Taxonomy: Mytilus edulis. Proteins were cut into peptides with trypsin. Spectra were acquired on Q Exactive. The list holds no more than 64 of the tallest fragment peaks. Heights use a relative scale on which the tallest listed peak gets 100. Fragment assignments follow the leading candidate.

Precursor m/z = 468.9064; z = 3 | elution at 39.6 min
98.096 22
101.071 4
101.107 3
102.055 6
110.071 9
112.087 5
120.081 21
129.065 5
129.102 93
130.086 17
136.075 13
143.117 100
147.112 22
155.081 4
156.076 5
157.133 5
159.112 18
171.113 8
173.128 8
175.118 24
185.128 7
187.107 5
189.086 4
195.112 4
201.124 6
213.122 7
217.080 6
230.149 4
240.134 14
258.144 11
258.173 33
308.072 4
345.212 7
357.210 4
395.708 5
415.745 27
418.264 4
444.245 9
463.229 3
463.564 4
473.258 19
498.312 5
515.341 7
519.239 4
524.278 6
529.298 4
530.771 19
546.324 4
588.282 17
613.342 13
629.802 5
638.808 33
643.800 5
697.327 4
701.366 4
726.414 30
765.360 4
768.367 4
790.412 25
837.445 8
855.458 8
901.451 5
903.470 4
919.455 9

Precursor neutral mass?
The m/z less the proton mass (1.00728), all multiplied by 3, is 1403.697 Da.

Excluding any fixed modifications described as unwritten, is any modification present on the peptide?
No, none to report.

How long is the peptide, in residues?
Length: 12 residues.

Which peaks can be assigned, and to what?
ion	m/z
y1	175.118
y4	515.341
y4 2+	258.173
y7 2+	415.745
y8 2+	473.258
y9 2+	530.771
y10 2+	588.282
y11 2+	638.808
b2	230.149
y4-NH3	498.312
y5-NH3	613.342
y11-H2O 2+	629.802
b2-NH3	213.122
a1	101.107
precursor-NH3 3+	463.229
immonium R-NH3	112.087
precursor-NH3 3+ iso1	463.564

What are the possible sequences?
KTDDDSIDALRR (prob. 99%)